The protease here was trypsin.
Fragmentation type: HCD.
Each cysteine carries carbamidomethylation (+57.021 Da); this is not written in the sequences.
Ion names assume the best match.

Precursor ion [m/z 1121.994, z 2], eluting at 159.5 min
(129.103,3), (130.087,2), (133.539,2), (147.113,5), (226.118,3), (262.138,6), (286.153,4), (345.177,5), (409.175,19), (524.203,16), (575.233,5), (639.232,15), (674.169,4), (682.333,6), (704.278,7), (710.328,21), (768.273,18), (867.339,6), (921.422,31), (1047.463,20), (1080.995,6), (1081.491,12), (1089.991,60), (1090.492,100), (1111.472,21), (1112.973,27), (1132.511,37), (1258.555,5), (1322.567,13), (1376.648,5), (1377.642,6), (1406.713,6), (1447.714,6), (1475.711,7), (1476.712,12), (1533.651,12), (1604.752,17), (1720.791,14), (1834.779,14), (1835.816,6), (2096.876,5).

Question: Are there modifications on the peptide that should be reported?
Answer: Yes, it bears oxidation on M16.

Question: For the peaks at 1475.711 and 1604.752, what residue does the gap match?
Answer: The match is glutamate (E): gap 129.041, residue mass 129.043.

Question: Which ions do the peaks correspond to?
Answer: 147.113 = y1 +K | 262.138 = y2 +D | 409.175 = y3 +M(ox) | 524.203 = y4 +D | 639.232 = y5 +D | 768.273 = y6 +E | 867.339 = y7 +V | 1111.472 = y9 +PF | 1322.567 = y11 +PN | 1533.651 = y13 +PN | 286.153 = b2 +ER | 710.328 = b5 +YNF | 921.422 = b7 +PN | 1132.511 = b9 +PN | 1376.648 = b11 +PF | 1475.711 = b12 +V | 1604.752 = b13 +E | 1834.779 = b15 +DD | 2096.876 = b17 +M(ox)D | 129.103 = y1-H2O | 130.087 = y1-NH3 | 345.177 = y3-CH4SO | 575.233 = y5-CH4SO | 704.278 = y6-CH4SO | 1047.463 = y9-CH4SO | 1258.555 = y11-CH4SO | 682.333 = a5 | 1447.714 = a12 | 1089.991 = precursor-CH4SO^2 | 1112.973 = precursor-H2O^2 | 1090.492 = precursor-CH4SO^2+i | 1377.642 = b11+i | 1476.712 = b12+i

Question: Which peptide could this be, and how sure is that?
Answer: ERYNFPNPNPFVEDDM(ox)DK
Confidence in the match: 99%

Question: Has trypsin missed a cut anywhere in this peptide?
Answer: Missed cleavages: 1; C-terminal to R2.

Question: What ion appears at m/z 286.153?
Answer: The peak at m/z 286.153 is assigned to b2, which represents the first 2 residues (ER), charge 1+.